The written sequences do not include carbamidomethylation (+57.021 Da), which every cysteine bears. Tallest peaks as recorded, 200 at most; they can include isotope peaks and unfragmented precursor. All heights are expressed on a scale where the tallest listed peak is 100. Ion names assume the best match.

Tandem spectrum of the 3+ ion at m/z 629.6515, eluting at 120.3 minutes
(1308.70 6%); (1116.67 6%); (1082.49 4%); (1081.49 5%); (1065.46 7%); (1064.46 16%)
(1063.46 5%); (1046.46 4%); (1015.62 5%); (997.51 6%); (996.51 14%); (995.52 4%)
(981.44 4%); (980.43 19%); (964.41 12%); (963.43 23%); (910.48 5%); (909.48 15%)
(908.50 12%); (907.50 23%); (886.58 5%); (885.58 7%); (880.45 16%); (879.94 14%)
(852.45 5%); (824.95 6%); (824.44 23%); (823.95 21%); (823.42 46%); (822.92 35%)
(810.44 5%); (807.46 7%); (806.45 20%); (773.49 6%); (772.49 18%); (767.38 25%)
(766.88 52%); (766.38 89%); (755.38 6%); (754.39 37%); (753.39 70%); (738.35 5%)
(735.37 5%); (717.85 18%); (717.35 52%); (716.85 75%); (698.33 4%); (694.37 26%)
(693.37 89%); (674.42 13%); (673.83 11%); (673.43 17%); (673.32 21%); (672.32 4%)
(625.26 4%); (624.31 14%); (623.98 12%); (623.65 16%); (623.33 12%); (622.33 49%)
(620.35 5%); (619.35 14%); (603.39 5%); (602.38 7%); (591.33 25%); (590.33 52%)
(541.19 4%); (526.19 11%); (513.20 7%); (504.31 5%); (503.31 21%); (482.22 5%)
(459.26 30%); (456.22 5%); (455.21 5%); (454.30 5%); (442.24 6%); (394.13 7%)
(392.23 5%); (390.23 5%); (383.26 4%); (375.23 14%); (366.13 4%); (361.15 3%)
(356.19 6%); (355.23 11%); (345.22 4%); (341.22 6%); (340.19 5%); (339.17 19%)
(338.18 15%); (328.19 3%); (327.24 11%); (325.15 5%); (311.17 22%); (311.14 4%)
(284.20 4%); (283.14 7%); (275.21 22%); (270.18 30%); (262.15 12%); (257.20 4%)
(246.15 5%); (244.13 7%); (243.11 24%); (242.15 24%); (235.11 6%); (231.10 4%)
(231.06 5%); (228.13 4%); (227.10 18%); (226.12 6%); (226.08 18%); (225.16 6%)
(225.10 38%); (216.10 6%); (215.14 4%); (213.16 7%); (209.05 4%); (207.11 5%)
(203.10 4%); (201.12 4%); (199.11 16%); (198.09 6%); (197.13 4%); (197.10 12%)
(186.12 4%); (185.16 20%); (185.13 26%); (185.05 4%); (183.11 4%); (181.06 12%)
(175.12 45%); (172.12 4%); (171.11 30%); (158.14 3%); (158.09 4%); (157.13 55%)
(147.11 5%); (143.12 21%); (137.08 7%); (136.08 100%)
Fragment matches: 175.12 y1 +R; 246.15 y2 +A; 345.22 y3 +V; 459.26 y4 +N; 622.33 y5 +Y; 693.37 y6 +A; 806.45 y7 +I; 907.50 y8 +T; 716.85 y13++; 766.38 y14++ +V; 822.92 y15++ +I; 879.94 y16++ +N; 243.11 b2 +QN; 356.19 b3 +I; 980.43 b9; 1081.49 b10 +T; 158.09 y1-NH3; 442.24 y4-NH3; 225.10 b2-H2O; 226.08 b2-NH3; 338.18 b3-H2O; 339.17 b3-NH3; 963.43 b9-NH3; 1064.46 b10-NH3; 328.19 a3; 623.65 precursor-H2O+++; 143.12 internal VA-CO; 157.13 internal IA-CO; 171.11 internal VA; 185.13 internal IA; 185.16 internal IV-CO; 197.13 internal TI-H2O; 207.11 internal AY-CO; 213.16 internal IV; 215.14 internal TI; 226.12 internal VSG-H2O; 228.13 internal NI; 235.11 internal AY; 244.13 internal VSG; 136.08 Imm-Y; 137.08 Imm-Y isotope; 158.14 internal IA-CO isotope; 172.12 internal VA isotope; 623.33 y5 isotope; 623.98 precursor-H2O+++ isotope; 624.31 precursor-H2O+++ 2nd isotope; 694.37 y6 isotope; 717.35 y13++ isotope; 717.85 y13++ 2nd isotope; 766.88 y14++ isotope; 767.38 y14++ 2nd isotope; 807.46 y7 isotope; 823.42 y15++ isotope; 908.50 y8 isotope; 1065.46 b10-NH3 isotope; 1082.49 b10 isotope
Likeliest peptide: QNIVSGMLDTIAYNVAR plus a sodium ion in place of a proton (+21.982 Da), site not determined 0.90
From protein: Phenylalanine--tRNA ligase beta subunit (pheT, Q8CWX2)
Protein positions: 552-568
Taxon: Streptococcus mutans

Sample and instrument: The sample analysed here came from Streptococcus mutans serotype C. The sample: material: cytoplasmic membrane; medium: Terleckyj defined medium; genotype: sfp deletion. The peptides come from proteins digested with trypsin. MS used: Q Exactive HF.